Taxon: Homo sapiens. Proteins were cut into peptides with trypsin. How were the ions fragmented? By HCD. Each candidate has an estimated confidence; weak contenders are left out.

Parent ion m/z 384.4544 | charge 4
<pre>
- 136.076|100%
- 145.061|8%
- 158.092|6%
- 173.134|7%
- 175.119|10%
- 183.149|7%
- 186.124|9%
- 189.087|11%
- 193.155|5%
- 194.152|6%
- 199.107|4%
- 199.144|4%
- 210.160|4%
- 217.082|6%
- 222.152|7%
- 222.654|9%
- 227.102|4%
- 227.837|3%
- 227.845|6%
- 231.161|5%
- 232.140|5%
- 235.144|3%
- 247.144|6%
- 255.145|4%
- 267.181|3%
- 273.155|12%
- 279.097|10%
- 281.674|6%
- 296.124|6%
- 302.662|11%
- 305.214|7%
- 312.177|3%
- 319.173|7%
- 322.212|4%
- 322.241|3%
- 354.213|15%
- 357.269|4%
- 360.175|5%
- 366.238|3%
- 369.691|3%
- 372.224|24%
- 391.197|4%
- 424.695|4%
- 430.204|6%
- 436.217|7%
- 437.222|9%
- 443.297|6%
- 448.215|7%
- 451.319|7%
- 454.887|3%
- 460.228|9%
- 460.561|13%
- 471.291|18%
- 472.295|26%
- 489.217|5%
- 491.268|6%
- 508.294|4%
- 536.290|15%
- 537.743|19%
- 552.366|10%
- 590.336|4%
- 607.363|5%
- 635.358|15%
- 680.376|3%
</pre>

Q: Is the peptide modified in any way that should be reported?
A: The answer is yes: a TMTpro tag on the N-terminus.

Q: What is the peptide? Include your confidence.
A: (+304.21)-RPEEDRESGR [firm, 99%]

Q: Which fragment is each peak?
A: 175.12 = y1 +R, 232.14 = y2 +G, 319.17 = y3 +S, 448.22 = y4 +E, 302.66 = y5++ +R, 360.18 = y6++ +D, 424.70 = y7++ +E, 489.22 = y8++ +E, 537.74 = y9++ +P, 231.16 = b1++ +(+304.21)-R, 158.09 = y1-NH3, 430.20 = y4-H2O, 305.21 = whole tag

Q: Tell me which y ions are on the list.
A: y1, y2, y3, y4, y5, y6, y7, y8 and y9.

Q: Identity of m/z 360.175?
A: The ion at m/z 360.175 is y6++, corresponding to the last 6 residues (DRESGR), charge 2+.

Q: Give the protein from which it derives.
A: Serine/threonine-protein kinase MARK2 (MARK2, Q7KZI7), residues 436 to 445.